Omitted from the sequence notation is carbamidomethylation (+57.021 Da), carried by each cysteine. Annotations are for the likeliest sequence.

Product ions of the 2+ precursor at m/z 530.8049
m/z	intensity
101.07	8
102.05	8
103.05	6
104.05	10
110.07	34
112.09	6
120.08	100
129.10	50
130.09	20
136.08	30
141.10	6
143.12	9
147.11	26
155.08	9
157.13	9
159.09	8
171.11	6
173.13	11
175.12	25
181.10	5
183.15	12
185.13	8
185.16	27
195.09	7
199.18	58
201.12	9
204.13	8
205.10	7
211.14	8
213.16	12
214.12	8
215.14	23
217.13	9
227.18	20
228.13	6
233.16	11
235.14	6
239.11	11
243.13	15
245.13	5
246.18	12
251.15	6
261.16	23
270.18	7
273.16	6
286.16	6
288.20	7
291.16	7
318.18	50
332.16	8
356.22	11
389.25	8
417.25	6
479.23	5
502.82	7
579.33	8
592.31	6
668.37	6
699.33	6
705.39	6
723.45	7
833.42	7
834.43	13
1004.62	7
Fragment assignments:
* 147.11 = y1+ +K
* 261.16 = y2+ +N
* 479.23 = y3+ +W(diox)
* 592.31 = y4+ +L
* 705.39 = y5+ +L
* 834.43 = y6+ +E
* 227.18 = b2+ +LL
* 356.22 = b3+ +E
* 129.10 = y1-H2O+
* 130.09 = y1-NH3+
* 199.18 = a2+
* 102.05 = imm. E
* 159.09 = imm. W
Call: LLELLW(diox)NK
Match confidence: 0.90
Monoisotopic mass: 1059.5964 Da
Precursor mass error: -1.1 ppm
Cleavages seen: 6 of 7
Protein's organism: Homo sapiens
Observed mass: 1059.595 Da

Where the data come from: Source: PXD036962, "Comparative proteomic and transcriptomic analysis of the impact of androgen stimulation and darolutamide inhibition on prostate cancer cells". Organism(s): Homo sapiens. Sample details: strain: VCaP; material: prostate cancer cell line. Proteins were digested with trypsin. Measured on Q Exactive Plus (HCD).